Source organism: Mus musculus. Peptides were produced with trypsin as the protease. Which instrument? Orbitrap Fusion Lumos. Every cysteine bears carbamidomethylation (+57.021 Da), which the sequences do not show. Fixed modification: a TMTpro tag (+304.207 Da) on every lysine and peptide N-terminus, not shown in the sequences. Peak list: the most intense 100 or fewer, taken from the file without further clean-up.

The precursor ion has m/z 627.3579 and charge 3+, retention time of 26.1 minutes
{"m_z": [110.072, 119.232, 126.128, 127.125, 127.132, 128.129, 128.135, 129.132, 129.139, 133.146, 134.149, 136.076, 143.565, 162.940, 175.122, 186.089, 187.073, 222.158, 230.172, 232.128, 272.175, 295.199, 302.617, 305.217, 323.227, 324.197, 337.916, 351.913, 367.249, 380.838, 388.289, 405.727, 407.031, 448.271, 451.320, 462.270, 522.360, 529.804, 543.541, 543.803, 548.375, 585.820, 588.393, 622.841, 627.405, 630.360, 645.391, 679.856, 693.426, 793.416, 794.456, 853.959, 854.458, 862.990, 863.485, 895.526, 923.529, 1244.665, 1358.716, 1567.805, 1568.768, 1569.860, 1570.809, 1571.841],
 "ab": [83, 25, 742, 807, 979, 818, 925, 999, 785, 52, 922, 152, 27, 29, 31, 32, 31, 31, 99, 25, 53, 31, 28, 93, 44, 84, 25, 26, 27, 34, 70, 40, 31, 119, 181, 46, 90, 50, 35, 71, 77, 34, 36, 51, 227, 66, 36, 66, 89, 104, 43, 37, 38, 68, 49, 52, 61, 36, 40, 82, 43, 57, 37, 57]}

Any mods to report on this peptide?
No, there is none to report.

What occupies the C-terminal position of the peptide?
Lysine, symbol K.

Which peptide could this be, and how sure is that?
RGEYIYTGNAK
Assignment confidence: high

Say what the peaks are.
126.13,reporter ion
127.13,reporter ion
127.13,reporter ion
128.13,reporter ion
128.14,reporter ion
129.13,reporter ion
129.14,reporter ion
133.15,reporter ion
134.15,reporter ion
136.08,imm. Y
186.09,int(NA)
187.07,int(GE)
305.22,cleaved tag
324.20,b3²⁺
405.73,b4²⁺
451.32,y1
462.27,b5²⁺
522.36,y2
543.80,b6²⁺
585.82,b7-NH3²⁺
622.84,b8²⁺
630.36,b3-NH3
679.86,b9²⁺
693.43,y4
793.42,b4-NH3
794.46,y5
923.53,b5
1244.67,b8
1358.72,b9

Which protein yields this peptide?
Retinoblastoma-binding protein 5 (Rbbp5, Q8BX09), residues 162 to 172.

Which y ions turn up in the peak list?
y1, y2, y4 and y5.